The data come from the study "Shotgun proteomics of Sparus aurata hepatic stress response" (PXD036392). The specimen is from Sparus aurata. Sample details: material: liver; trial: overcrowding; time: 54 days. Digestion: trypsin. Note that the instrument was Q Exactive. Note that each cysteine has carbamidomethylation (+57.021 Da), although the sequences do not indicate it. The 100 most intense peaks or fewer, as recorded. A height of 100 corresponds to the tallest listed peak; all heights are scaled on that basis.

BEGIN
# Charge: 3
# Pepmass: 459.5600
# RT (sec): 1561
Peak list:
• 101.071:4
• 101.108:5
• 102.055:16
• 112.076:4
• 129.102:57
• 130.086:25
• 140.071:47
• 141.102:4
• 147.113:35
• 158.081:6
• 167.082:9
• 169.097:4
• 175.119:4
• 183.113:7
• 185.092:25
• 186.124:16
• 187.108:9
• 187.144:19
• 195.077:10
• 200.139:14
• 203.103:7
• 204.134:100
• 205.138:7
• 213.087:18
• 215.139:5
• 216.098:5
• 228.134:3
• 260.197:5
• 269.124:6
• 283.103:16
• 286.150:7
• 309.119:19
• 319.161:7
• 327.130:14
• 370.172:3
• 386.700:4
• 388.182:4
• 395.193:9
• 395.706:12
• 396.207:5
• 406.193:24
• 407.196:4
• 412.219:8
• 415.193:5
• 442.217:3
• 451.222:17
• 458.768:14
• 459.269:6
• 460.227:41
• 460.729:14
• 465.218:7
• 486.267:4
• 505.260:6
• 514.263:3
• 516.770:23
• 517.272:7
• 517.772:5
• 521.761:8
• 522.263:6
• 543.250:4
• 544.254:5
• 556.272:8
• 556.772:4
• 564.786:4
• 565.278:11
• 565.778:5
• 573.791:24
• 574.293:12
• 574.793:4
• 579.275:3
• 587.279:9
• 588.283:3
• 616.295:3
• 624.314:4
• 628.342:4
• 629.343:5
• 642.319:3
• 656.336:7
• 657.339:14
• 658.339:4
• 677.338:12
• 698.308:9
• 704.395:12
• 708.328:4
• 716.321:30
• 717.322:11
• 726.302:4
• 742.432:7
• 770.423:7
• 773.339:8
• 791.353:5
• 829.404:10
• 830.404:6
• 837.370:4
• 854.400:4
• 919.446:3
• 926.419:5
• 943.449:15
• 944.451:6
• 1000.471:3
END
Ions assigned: 147.113 (y(1) +K), 204.134 (y(2) +G), 319.161 (y(3) +D), 406.193 (y(4) +S), 505.260 (y(5) +V), 395.706 (y(7)²⁺ +RE), 919.446 (y(8) +E), 516.770 (y(9)²⁺ +I), 573.791 (y(10)²⁺ +N), 624.314 (y(11)²⁺ +T), 129.102 (y(1)-H2O), 130.086 (y(1)-NH3), 186.124 (y(2)-H2O), 187.108 (y(2)-NH3), 388.182 (y(4)-H2O), 616.295 (y(6)-H2O), 386.700 (y(7)-H2O²⁺), 451.222 (y(8)-H2O²⁺), 564.786 (y(10)-H2O²⁺), 565.278 (y(10)-NH3²⁺), 213.087 (b(2)-H2O), 327.130 (b(3)-H2O), 854.400 (b(7)-H2O), 102.055 (a(1)), 203.103 (a(2)), 200.139 (internal-NI-CO), 216.098 (internal-TN), 228.134 (internal-NI), 286.150 (internal-ER), 415.193 (internal-ERE), 514.263 (internal-EREV), 101.108 (immonium K), 205.138 (y(2) isotope), 396.207 (y(7)²⁺ isotope), 407.196 (y(4) isotope), 517.272 (y(9)²⁺ isotope), 517.772 (y(9)²⁺ 2nd isotope), 565.778 (y(10)-NH3²⁺ isotope), 574.293 (y(10)²⁺ isotope), 574.793 (y(10)²⁺ 2nd isotope)
Best candidate: ETNIEREVSDGK
Confidence: very strong, 99%
Formula: C55H93N17O24; Calculated monoisotopic mass: 1375.6579 Da; Precursor error: +0.2 ppm; From protein: Cellular retinoic acid-binding protein 1 (fabp4a, A0A671U0W9); Location: 103-114; Organism: Sparus aurata; Order taken from the database: R6-E7